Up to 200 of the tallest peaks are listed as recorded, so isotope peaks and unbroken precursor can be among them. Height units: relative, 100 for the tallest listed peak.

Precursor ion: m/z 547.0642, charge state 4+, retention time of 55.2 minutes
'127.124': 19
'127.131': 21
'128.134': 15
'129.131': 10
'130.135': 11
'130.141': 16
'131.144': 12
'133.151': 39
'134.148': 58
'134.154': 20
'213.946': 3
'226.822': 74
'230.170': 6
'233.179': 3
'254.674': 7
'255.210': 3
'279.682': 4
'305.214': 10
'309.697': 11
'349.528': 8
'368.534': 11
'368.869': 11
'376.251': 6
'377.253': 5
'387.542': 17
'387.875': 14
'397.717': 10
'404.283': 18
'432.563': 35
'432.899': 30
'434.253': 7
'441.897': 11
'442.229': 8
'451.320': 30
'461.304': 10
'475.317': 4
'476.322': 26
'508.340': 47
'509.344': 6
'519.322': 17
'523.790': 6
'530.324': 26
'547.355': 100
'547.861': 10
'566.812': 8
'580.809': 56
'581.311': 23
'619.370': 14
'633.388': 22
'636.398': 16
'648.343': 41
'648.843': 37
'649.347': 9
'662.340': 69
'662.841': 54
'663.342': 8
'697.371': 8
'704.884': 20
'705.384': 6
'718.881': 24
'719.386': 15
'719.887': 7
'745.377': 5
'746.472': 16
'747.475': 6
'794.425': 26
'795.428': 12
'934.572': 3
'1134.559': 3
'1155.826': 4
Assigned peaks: 451.320 (y1 +K[TMTpro]) | 508.340 (y2 +G) | 254.674 (y2^2+) | 636.398 (y3 +Q) | 434.253 (b1 +[TMTpro]-E) | 523.790 (b6^2+) | 349.528 (b6^3+) | 368.534 (b7^3+ +G) | 580.809 (b8^2+ +G) | 387.542 (b8^3+) | 662.340 (b9^2+ +Y) | 441.897 (b9^3+) | 718.881 (b10^2+ +L) | 619.370 (y3-NH3) | 305.214 (intact tag) | 127.124 (reporter ion) | 127.131 (reporter ion) | 128.134 (reporter ion) | 129.131 (reporter ion) | 130.135 (reporter ion) | 130.141 (reporter ion) | 131.144 (reporter ion) | 133.151 (reporter ion) | 134.148 (reporter ion) | 134.154 (reporter ion) | 368.869 (b7^3+ M+1) | 387.875 (b8^3+ M+1) | 442.229 (b9^3+ M+1) | 509.344 (y2 M+1) | 581.311 (b8^2+ M+1) | 662.841 (b9^2+ M+1) | 663.342 (b9^2+ M+2) | 719.386 (b10^2+ M+1) | 719.887 (b10^2+ M+2)
Peptide call: [TMTpro]-ERFATHGGYLLQGK[TMTpro]
Reliability: 0.99
Modified residues: a TMTpro tag on the N-terminus and a TMTpro tag on K14; Chemical formula: C87[13C]14H159N23[15N]4O26; Calculated monoisotopic mass: 2184.2301 Da; Mass error: -1.1 ppm; Bond coverage: 9 of 13; Observed mass: 2184.228 Da

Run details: enzyme=trypsin. The instrument in this experiment was Orbitrap Fusion Lumos.